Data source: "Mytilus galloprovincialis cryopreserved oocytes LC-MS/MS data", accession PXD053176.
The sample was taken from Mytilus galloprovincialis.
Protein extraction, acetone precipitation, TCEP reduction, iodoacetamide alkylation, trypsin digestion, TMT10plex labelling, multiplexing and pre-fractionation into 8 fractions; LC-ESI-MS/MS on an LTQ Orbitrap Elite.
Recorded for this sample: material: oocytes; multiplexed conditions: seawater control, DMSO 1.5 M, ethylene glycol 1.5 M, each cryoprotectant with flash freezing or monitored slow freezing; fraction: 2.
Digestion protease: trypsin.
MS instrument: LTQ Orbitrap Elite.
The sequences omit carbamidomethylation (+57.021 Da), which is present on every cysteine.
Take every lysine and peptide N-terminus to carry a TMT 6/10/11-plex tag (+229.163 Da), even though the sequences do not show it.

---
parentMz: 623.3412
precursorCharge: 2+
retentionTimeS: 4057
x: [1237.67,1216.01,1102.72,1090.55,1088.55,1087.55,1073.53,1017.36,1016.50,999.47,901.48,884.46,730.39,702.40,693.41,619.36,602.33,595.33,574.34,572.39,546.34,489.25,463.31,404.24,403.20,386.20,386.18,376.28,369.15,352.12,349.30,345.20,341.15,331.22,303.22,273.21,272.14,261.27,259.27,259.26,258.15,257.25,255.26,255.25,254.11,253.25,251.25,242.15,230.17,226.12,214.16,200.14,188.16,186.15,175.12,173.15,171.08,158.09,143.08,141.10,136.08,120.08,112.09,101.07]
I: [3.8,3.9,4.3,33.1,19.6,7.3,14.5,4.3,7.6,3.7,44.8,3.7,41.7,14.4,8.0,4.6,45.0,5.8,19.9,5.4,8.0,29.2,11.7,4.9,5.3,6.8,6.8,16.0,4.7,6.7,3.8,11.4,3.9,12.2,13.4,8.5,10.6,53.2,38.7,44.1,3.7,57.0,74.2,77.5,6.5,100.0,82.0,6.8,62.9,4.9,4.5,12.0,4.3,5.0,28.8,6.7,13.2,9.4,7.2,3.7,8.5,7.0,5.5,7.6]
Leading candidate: DSGLQINNR
Assignment confidence: 99%
Modified residues: only the fixed ones | Molecular formula: C48[13C]4H89N16[15N]O18 | Theoretical neutral mass: 1244.6676 Da | Precursor error: +0.2 ppm | Intensity explained: 30% | Cleavages seen: 6 of 8 | Protein: RNA helicase (MGAL_10B055358, A0A8B6C6W9) | Species: Mytilus galloprovincialis | Neutral mass: 1244.668 Da | Order not fixed by the main ion series: S2-G3
What each peak is:
mz,ion
175.12,y1
403.20,y3
901.48,y8
345.20,b1
489.25,b3
602.33,b4
730.39,b5
158.09,y1-NH3
272.14,y2-NH3
386.18,y3-NH3
884.46,y8-NH3
404.24,a2
574.34,a4
702.40,a5
258.15,SGL internal
386.20,SGLQ internal
101.07,imm. Q
112.09,imm. R-NH3
230.17,whole tag